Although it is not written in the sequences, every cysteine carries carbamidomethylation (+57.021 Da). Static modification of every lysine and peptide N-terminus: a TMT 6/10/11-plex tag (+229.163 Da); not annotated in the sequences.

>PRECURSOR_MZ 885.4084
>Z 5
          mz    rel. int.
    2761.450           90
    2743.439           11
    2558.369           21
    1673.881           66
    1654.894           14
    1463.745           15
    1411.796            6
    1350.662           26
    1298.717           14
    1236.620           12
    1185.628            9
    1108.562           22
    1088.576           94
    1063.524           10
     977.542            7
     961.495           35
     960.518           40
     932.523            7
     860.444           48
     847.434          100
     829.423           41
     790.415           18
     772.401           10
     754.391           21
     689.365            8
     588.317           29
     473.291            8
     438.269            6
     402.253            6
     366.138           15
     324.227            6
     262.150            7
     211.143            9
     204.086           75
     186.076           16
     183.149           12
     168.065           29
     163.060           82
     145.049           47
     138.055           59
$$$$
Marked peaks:
- oxonium HexNAc fragment, 138.055
- oxonium HexNAc-2H2O, 168.065
- PI-28 internal, 183.149
- oxonium HexNAc-H2O, 186.076
- oxonium HexNAc, 204.086
- PI internal, 211.143
- y2, 262.150
- PIL internal, 324.227
- oxonium HexHexNAc, 366.138
- b2, 402.253
- PILN internal, 438.269
- b3, 473.291
- b4, 588.317
- b5, 689.365
- b6-18, 772.401
- b6, 790.415
- b7-18, 829.423
- b7, 847.434
- a8, 932.523
- b8, 960.518
- b9, 1088.576
- b10, 1185.628
- b11, 1298.717
- b12, 1411.796
- Y0, 2558.369
- Y1, 2761.450
Leading candidate: TAADTTGLQPILNQFTPAN[Glycan:HexNAc2Hex9]ISR - good, 90%
Elemental formula: C179[13C]4H301N32[15N]O91
Mass error: +0.3 ppm
Matched intensity: 64%
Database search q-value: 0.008
Protein: Integrin alpha-V (ITGAV, P06756)
Location: 597-618
Precursor neutral mass: 4422.006 Da
Order taken from the database: T1-A2, N13-I20, S21-R22

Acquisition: The sample originates from Homo sapiens. Sample conditions: strain: hiPSC-derived retinal pigment epithelium (from IMR-90 fibroblast iPSCs); material: cells. Peptides were produced with trypsin as the protease. Run on Q Exactive. Where isotope peaks gave a fragment's charge, it was converted to its singly charged m/z.